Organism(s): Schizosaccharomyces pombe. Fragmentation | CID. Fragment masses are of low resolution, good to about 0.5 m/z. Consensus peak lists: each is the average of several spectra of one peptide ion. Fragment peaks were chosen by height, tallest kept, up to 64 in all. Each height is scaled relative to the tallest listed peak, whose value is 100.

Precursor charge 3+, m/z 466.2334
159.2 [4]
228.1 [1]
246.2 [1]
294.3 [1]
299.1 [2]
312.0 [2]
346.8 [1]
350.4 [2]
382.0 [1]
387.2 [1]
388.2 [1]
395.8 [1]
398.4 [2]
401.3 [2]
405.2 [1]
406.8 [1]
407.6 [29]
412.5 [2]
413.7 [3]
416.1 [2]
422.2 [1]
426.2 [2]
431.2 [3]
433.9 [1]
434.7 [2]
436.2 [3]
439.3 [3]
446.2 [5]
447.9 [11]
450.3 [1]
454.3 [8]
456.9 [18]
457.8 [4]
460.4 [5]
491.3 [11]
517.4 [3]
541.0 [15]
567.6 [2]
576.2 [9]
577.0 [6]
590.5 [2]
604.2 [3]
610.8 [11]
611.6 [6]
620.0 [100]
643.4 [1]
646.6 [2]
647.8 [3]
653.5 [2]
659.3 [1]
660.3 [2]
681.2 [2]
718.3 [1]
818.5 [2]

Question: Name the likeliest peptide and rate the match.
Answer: SASAVYHNVSSFK
Confidence: confident
Competing matches: none

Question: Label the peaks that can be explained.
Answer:
y11²⁺ 620.0
y11-H2O³⁺ or b8-NH3²⁺ 407.6
y9²⁺ 541.0
y11-H2O²⁺ 610.8
y8²⁺ 491.3
y10²⁺ 576.2
precursor-H2O³⁺ 460.4
b2 159.2
y11³⁺ 413.7
y6 681.2